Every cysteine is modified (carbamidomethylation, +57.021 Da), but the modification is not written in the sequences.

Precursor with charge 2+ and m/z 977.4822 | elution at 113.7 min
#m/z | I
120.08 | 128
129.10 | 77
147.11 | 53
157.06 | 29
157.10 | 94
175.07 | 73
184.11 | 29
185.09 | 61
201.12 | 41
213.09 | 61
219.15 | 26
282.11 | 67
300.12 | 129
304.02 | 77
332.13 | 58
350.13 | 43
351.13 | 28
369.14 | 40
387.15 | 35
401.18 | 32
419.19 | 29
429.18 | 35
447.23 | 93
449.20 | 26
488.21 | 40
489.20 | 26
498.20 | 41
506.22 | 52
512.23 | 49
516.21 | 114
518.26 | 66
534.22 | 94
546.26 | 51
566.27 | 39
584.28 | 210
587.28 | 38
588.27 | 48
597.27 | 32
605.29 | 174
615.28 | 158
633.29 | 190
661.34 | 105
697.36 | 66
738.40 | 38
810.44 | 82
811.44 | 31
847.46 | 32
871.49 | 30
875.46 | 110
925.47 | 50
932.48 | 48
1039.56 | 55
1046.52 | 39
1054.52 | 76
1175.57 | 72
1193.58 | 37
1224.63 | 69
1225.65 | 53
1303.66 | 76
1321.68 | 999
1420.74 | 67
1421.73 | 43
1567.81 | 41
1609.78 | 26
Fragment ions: 120.08 immonium F, 129.10 y1-H2O, 147.11 y1, 157.10 a2, 185.09 b2, 213.09 int PN[+0.9840], 282.11 b3-H2O, 300.12 b3, 332.13 int N[+0.9840]SF-H2O, 350.13 int N[+0.9840]SF, 369.14 b4-H2O, 387.15 b4, 506.22 a5, 512.23 int PGIED, 516.21 b5-H2O, 534.22 b5, 546.26 int PN[+0.9840]SFV, 566.27 y5-H2O, 584.28 y5, 605.29 a6, 615.28 b6-H2O, 633.29 b6, 661.34 y12^2, 697.36 y6, 810.44 y7, 925.47 y8, 1054.52 y9, 1224.63 y11, 1303.66 y12-H2O, 1321.68 y12, 1420.74 y13, 1567.81 y14
Best match: SPN[+0.9840]SFVPGIEDLLHGNEK - very strong, 99%
Modified residues: deamidation on N3; Chemical formula: C86H132N22O30; Precursor error: +1.0 ppm; Share of listed intensity explained: 72%; Backbone bonds with an ion: 12 of 17; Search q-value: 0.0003; Protein match: Cytochrome bd quinol oxidase subunit I (cydA, A0AAI8QF76); Position in protein: 309-326; Species: Helicobacter cinaedi; Observed mass: 1952.950 Da

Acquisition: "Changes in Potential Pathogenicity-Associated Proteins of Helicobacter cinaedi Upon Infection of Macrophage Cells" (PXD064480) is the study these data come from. Species: Helicobacter cinaedi CCUG 18818 = ATCC BAA-847. Sample conditions: strain: ATCC BAA-847. Protein cleavage by trypsin. Mass spectrometer: Q Exactive HF.